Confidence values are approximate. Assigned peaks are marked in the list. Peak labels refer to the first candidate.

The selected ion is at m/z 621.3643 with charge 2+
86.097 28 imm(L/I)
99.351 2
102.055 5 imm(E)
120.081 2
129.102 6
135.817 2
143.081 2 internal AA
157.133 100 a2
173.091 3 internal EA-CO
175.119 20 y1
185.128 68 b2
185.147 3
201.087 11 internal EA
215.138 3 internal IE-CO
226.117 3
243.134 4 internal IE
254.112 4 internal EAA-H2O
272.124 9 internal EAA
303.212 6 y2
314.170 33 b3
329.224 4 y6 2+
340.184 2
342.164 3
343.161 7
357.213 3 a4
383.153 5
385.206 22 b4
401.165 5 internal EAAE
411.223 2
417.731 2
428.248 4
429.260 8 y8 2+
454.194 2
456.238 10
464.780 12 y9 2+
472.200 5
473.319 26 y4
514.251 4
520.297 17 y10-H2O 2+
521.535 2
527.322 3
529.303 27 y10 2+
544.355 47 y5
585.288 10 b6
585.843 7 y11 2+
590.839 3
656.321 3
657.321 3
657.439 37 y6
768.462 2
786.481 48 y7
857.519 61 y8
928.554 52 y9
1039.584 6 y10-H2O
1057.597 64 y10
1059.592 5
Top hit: AIEAAEIAGIKR (prob. 99%)
Modifications: none
Elemental formula: C54H96N16O17
Calculated monoisotopic mass: 1240.7139 Da
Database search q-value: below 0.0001
Protein: Epimerase (BATR1942_02740, A0ABM5LUL8)
Measured neutral mass: 1240.714 Da
Order taken from the database: G9-I10

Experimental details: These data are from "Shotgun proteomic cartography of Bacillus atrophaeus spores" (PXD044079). Derived from Bacillus atrophaeus ATCC 9372. Sample conditions: strain: ATCC 9372; material: spores; extract: SDS-PAGE single band, trypsin digest. The peptides come from proteins digested with trypsin. Note that the instrument was Q Exactive HF.